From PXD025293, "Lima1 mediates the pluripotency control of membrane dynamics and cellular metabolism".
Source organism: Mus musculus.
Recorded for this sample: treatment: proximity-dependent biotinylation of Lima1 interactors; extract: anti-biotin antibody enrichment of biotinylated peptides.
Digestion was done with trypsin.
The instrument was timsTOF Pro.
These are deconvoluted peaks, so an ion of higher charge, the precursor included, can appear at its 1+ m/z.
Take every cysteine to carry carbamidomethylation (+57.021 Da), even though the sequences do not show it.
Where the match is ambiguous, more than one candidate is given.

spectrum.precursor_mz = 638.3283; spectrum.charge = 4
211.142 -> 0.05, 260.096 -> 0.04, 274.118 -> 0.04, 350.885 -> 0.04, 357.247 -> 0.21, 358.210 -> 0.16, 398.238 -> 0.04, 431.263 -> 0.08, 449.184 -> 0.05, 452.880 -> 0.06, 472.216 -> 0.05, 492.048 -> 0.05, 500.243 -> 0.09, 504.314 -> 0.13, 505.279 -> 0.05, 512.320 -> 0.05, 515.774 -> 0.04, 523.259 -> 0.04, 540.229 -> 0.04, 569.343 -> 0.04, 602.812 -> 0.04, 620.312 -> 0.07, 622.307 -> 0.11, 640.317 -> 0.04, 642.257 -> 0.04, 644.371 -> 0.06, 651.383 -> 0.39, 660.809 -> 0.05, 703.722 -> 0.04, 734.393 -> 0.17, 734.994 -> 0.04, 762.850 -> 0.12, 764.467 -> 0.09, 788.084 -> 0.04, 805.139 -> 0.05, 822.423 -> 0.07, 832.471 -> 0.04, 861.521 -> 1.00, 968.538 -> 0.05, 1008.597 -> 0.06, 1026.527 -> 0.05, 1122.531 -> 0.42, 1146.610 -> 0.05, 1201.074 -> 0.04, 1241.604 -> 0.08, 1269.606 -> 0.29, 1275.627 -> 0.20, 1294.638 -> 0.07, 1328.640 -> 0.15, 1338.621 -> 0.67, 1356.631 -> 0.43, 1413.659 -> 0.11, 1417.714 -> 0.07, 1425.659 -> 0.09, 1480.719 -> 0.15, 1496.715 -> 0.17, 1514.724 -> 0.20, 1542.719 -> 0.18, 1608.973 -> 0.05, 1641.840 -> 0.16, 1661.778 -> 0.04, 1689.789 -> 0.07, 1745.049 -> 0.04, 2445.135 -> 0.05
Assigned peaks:
  211.142 internal PI
  274.118 internal SW
  357.247 y3
  358.210 internal FPI
  431.263 y7^2+
  449.184 internal P[+15.9949]GMF
  452.880 b12^3+
  504.314 y4
  505.279 internal FPIF
  651.383 y5
  734.393 b6
  762.850 b13-H2O^2+
  764.467 y6
  861.521 y7
  1008.597 y8
  1122.531 b10
  1241.604 a11
  1269.606 b11
  1328.640 a12
  1338.621 b12-H2O
  1356.631 b12
  1514.724 a13
  1542.719 b13
  1661.778 a14
  1689.789 b14
Peptide: IRPETHSP[+15.9949]GMFSWFPIFFPIK
Reliability: 75%
Competing matches: IRPETHSPGM[+15.9949]FSWFPIFFPIK (25%)
These differ only in where the modification sits.
Source protein: Protein arginine N-methyltransferase 5 (Prmt5, Q8CIG8); Position in protein: 567-587; Protein's organism: Mus musculus